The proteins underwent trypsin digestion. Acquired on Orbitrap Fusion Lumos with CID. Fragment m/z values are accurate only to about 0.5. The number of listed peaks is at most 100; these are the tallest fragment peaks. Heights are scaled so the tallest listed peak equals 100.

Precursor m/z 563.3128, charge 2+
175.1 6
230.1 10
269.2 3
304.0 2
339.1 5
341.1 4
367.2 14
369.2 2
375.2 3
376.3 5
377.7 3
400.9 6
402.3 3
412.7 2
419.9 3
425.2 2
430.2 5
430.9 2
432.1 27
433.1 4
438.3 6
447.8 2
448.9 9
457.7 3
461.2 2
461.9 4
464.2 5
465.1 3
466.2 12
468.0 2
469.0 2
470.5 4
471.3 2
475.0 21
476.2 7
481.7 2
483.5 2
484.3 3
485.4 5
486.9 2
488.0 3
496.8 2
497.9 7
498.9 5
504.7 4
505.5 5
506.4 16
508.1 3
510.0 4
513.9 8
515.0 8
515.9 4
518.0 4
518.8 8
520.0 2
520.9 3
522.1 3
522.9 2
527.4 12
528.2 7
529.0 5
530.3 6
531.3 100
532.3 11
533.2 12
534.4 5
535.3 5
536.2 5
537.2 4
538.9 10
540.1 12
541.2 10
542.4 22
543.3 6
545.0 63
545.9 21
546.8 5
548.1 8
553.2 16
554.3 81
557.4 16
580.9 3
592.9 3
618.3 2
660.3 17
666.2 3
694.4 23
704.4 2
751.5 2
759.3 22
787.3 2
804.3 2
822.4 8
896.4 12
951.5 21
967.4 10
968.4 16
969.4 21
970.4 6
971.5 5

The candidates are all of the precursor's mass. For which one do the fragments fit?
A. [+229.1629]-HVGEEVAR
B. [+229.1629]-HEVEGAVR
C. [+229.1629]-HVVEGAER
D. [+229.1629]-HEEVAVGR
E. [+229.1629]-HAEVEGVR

[+229.1629]-HVVEGAER (C). Matched fragment ions of the b and y series: 8 for A, 7 for B, 14 for C, 7 for D and 7 for E.

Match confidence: 0.95
Annotated peaks: [(175.1, "y1"), (367.2, "b1"), (375.2, "y3"), (432.1, "y4"), (433.1, "y4 isotope"), (438.3, "a2"), (466.2, "b2"), (554.3, "parent-H2O++"), (660.3, "y6"), (694.4, "b4"), (751.5, "b5"), (759.3, "y7"), (822.4, "b6"), (951.5, "b7")]